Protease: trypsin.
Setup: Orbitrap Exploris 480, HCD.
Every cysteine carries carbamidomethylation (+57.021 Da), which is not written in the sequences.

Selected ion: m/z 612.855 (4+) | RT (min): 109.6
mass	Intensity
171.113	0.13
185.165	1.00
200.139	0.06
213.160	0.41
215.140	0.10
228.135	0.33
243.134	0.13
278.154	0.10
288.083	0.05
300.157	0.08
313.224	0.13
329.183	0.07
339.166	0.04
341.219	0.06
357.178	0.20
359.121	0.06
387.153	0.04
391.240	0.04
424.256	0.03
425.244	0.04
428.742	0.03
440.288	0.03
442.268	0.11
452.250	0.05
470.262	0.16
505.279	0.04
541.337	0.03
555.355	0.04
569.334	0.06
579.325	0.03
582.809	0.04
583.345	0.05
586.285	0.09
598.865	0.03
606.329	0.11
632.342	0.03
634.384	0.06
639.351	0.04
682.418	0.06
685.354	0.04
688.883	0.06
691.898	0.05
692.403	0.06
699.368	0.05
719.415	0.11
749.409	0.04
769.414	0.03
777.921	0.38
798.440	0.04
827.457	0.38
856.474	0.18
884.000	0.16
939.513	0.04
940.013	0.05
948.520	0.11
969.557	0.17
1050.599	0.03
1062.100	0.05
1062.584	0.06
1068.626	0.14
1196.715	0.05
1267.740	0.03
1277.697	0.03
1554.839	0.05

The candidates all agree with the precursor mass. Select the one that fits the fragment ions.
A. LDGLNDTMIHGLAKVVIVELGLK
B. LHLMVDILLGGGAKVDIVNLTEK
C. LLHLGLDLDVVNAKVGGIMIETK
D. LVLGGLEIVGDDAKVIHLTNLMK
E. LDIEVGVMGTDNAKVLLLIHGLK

LVLGGLEIVGDDAKVIHLTNLMK, labeled D.

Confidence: 0.99
Fragment ions: y2 (278.154); y3 (391.240); y4 (505.279); y5 (606.329); y6 (719.415); y7 (856.474); y7²⁺ (428.742); y8 (969.557); y9 (1068.626); y10 (1196.715); y10²⁺ (598.865); y11²⁺ (634.384); y12²⁺ (691.898); y13²⁺ (749.409); y14 (1554.839); y14²⁺ (777.921); y15²⁺ (827.457); y16²⁺ (884.000); y17²⁺ (948.520); b2 (213.160); b5 (440.288); b7 (682.418); y14-NH3²⁺ (769.414); y17-H2O²⁺ (939.513); y17-NH3²⁺ (940.013); a2 (185.165); int LG (171.113); int AK (200.139); int LT (215.140); int NL (228.135); int LE (243.134); int GDD (288.083); int GLE (300.157); int LTN (329.183); int LGGL (341.219); int GGLE (357.178); int GDDA (359.121); int VGDD (387.153); int LTNL (442.268); y12²⁺ M+1 (692.403)